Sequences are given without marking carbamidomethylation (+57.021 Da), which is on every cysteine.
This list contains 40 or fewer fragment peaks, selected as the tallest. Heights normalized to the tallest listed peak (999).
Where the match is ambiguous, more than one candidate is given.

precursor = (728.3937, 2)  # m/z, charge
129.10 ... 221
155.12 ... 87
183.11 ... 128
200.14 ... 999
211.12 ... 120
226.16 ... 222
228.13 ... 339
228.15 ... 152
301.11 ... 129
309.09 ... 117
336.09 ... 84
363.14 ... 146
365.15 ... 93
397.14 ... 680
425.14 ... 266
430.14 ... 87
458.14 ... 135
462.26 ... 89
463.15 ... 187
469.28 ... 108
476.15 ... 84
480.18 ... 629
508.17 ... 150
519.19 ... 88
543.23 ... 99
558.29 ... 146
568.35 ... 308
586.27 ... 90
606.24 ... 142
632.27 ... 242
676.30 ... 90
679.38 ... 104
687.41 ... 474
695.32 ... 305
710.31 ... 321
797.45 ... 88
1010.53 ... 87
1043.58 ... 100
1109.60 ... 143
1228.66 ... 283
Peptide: NIGQDIQPKKDVT
Confidence in the match: 85%
Formula: C62H106N18O22; Precursor error: -0.0 ppm; Cleavages seen: 4 of 12; Protein: Large ribosomal subunit protein eL8 (rpl-7A, Q966C6); Specificity: one end was not made by the enzyme; Order not fixed by the main ion series: N1-I2, G3-Q4, D5-Q7, P8-K9, K10-T13
Fragment annotation:
y4 462.26
y6 687.41
y9 1043.58
y11 1228.66
b2 228.13
y7-H2O 797.45
a2 200.14
internal GQD 301.11
internal PKKD 469.28
internal PKKDV 568.35

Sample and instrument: The sample originates from Caenorhabditis elegans. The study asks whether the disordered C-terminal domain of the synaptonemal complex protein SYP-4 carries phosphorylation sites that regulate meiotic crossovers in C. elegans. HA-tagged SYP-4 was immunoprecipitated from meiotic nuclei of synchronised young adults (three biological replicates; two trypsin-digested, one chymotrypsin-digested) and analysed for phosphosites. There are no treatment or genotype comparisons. Recorded for this sample: strain: syp-4::ha(ie29); gfp::cosa-1(meIs8); genotype: HA-tagged SYP-4, GFP-tagged COSA-1; material: meiotic nuclei from germline; time: young adult (48 hours after L1); medium: peptone-enriched nematode growth medium with E. coli OP50; treatment: bait: anti-HA antibody (SYP-4::HA); extract: anti-HA immunoprecipitation, in-gel digestion. The protein sample was treated with chymotrypsin for digestion.